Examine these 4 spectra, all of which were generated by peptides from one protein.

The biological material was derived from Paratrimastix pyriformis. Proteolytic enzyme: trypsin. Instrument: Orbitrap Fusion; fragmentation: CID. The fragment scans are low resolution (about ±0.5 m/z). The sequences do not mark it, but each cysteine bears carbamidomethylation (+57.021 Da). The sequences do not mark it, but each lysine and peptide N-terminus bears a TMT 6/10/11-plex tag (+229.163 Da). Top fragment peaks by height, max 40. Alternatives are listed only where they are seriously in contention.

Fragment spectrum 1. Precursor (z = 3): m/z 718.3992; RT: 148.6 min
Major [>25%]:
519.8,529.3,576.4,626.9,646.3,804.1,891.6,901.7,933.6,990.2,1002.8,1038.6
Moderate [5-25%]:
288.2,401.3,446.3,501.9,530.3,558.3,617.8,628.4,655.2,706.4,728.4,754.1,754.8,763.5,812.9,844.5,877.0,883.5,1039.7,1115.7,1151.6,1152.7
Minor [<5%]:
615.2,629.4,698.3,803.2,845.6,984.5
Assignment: AQADIYFITGESVQLLR (99%)
Fragment ions: 288.2 y(2), 401.3 y(3), 446.3 b(6)(2+), 501.9 y(9)(2+), 519.8 b(7)(2+), 529.3 y(4), 530.3 y(4) isotope, 558.3 y(10)(2+), 576.4 b(8)(2+), 615.2 b(4), 617.8 b(9)-H2O(2+), 626.9 b(9)(2+), 628.4 y(5), 629.4 y(5) isotope, 646.3 b(10)-H2O(2+), 728.4 b(5), 763.5 b(12)(2+), 804.1 b(13)-H2O(2+), 812.9 b(13)(2+), 844.5 y(7), 845.6 y(7) isotope, 877.0 b(14)(2+), 883.5 y(8)-H2O, 891.6 b(6), 933.6 b(15)(2+), 984.5 y(9)-H2O, 990.2 b(16)(2+), 1038.6 b(7), 1039.7 b(7) isotope, 1115.7 y(10), 1151.6 b(8), 1152.7 b(8) isotope

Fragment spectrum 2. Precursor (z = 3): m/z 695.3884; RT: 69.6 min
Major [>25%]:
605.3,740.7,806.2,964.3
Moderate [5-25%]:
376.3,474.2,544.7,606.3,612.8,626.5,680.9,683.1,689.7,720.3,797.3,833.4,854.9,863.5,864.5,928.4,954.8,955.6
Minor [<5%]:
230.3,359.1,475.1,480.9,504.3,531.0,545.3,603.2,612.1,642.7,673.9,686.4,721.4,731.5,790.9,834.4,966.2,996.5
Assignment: EDEKQYLDTQK (99%)
Fragment ions: 359.1 b(1), 376.3 y(1), 474.2 b(2), 475.1 b(2) isotope, 480.9 b(4)(2+), 504.3 y(2), 544.7 b(5)(2+), 603.2 b(3), 605.3 y(3), 606.3 y(3) isotope, 626.5 b(6)(2+), 673.9 b(7)-H2O(2+), 683.1 b(7)(2+), 689.7 p-H2O(3+), 720.3 y(4), 721.4 y(4) isotope, 740.7 b(8)(2+), 790.9 b(9)(2+), 806.2 y(9)(2+), 833.4 y(5), 834.4 y(5) isotope, 863.5 y(10)(2+), 996.5 y(6)

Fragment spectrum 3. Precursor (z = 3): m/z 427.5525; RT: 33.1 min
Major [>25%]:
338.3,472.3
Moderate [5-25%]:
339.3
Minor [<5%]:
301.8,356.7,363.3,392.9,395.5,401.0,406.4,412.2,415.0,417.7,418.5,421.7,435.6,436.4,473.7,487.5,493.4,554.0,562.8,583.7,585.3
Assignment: RESPEDYR (90%)
Fragment ions: 338.3 y(2), 415.0 b(5)(2+), 472.3 b(6)(2+)

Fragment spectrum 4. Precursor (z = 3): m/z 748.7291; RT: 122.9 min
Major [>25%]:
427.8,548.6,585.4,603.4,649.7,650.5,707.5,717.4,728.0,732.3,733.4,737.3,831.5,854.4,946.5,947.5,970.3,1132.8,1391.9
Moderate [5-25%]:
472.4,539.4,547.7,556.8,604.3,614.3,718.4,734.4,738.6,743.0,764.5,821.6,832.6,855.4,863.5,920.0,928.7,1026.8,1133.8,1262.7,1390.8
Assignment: LEIFVDADEEHNTLTIR (99%)
Fragment ions: 472.4 b(2), 547.7 y(9)-H2O(2+), 556.8 y(9)(2+), 585.4 b(3), 603.4 y(5), 614.3 y(10)(2+), 649.7 y(11)(2+), 707.5 y(12)(2+), 717.4 y(6), 718.4 y(6) isotope, 732.3 b(4), 743.0 p-H2O(3+), 764.5 b(11)(2+), 821.6 b(12)(2+) or y(14)-H2O(2+), 831.5 b(5), 832.6 b(5) isotope, 854.4 y(7), 855.4 y(7) isotope, 928.7 b(14)(2+), 946.5 b(6), 947.5 b(6) isotope, 1390.8 b(10)

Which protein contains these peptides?
Endoplasmin (PAPYR_2601, A0ABQ8UPP2).

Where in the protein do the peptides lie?
LEIFVDADEEHNTLTIR (86-102), EDEKQYLDTQK (203-213), RESPEDYR (469-476), AQADIYFITGESVQLLR (528-544).

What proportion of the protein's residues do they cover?
8% coverage, from 53 of 706 residues.